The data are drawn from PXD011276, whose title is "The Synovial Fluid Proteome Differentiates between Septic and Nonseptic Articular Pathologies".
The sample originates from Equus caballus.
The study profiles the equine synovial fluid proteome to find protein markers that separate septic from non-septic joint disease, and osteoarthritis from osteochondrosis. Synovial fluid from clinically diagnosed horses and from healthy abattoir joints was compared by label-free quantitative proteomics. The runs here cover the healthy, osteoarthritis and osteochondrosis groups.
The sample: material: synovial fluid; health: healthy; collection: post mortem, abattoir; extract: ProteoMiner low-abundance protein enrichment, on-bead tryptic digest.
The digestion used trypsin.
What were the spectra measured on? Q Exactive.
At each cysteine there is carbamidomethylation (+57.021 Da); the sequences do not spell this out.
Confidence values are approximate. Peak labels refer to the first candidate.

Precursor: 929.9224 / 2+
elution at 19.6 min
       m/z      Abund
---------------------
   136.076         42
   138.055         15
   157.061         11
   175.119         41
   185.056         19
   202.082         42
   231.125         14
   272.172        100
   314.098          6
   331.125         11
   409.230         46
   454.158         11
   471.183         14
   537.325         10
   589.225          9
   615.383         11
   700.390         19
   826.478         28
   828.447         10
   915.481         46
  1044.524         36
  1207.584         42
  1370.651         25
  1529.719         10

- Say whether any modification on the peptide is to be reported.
  No modifications to list.

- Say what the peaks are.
  136.076 is Y immonium, 175.119 is y1, 185.056 is b2-NH3, 202.082 is b2, 272.172 is y2, 314.098 is b3-NH3, 331.125 is b3, 409.230 is y3, 471.183 is b5-H2O, 537.325 is y4, 700.390 is y5, 828.447 is y6, 915.481 is y7, 1044.524 is y8, 1207.584 is y9, 1370.651 is y10

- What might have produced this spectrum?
  SNEGTYYESQYKHPR [99%]

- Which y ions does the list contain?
  y1, y2, y3, y4, y5, y6, y7, y8, y9 and y10.

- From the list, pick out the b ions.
  b2 and b3.

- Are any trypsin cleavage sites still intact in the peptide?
  1 left uncut: after K12.